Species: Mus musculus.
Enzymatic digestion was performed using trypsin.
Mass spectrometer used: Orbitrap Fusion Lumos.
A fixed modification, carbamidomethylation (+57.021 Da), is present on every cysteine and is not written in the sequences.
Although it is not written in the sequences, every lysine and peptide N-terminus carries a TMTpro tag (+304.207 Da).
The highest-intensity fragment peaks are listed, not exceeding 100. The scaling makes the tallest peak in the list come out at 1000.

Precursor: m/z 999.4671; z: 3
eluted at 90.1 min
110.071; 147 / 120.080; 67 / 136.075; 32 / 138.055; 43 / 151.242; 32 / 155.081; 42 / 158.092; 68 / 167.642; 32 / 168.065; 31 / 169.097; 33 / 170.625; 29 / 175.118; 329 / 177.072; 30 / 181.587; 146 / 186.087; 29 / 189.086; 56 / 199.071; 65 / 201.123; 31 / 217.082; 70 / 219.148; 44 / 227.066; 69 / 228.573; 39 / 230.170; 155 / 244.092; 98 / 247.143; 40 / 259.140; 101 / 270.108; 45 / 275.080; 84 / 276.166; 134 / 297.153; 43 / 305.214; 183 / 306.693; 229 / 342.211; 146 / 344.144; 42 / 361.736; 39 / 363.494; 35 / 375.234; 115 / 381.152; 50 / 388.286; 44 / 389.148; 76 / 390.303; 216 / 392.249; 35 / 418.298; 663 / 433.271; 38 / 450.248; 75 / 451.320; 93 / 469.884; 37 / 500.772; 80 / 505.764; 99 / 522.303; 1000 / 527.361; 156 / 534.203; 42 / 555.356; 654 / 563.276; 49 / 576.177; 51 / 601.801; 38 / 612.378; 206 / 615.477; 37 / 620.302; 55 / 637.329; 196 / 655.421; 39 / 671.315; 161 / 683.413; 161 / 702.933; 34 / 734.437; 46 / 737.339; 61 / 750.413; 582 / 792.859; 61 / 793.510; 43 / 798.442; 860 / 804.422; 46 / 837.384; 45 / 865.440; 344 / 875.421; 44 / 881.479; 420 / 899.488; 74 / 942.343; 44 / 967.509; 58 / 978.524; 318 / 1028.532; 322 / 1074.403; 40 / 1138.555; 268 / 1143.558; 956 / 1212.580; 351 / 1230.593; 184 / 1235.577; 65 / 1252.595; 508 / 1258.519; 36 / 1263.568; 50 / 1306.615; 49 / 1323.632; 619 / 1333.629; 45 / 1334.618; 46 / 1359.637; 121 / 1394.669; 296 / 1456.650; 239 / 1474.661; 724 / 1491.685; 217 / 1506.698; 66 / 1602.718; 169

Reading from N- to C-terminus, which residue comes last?
R, arginine.

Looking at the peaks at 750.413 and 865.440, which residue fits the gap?
They sit 115.027 apart, and that matches aspartate (D) (residue mass 115.027).

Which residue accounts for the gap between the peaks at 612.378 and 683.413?
Peak-to-peak difference 71.035; matches alanine (A), residue mass 71.037.

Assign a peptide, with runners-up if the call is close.
LHGADTEDSEDQAANCLDLDFVTR, probability 99%

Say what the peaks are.
175.118 y1, 276.166 y2, 375.234 y3, 522.303 y4, 637.329 y5, 750.413 y6, 865.440 y7, 978.524 y8, 1138.555 y9, 1252.595 y10, 1323.632 y11, 1394.669 y12, 418.298 b1, 555.356 b2, 612.378 b3, 306.693 b3^2+, 683.413 b4, 342.211 b4^2+, 798.442 b5, 899.488 b6, 450.248 b6^2+, 1028.532 b7, 1143.558 b8, 1230.593 b9, 1359.637 b10, 1474.661 b11, 1602.718 b12, 837.384 b13^2+, 158.092 y1-17, 259.140 y2-17, 620.302 y5-17, 1235.577 y10-17, 1306.615 y11-17, 881.479 b6-18, 505.764 b7-18^2+, 563.276 b8-18^2+, 1212.580 b9-18, 671.315 b10-18^2+, 1456.650 b11-18, 792.859 b12-18^2+, 390.303 a1, 527.361 a2, 655.421 a4, 186.087 internal-AN, 189.086 internal-DT-28, 199.071 internal-DT-18, 201.123 internal-VT, 217.082 internal-DT, 219.148 internal-FV-28, 244.092 internal-DQ, 247.143 internal-FV, 275.080 internal-NC, 344.144 internal-DLD, 381.152 internal-HGAD, 389.148 internal-CLD, 110.071 immonium H, 120.080 immonium F, 305.214 whole tag

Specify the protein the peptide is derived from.
Myb-binding protein 1A (Mybbp1a, Q7TPV4), residues 948 to 971.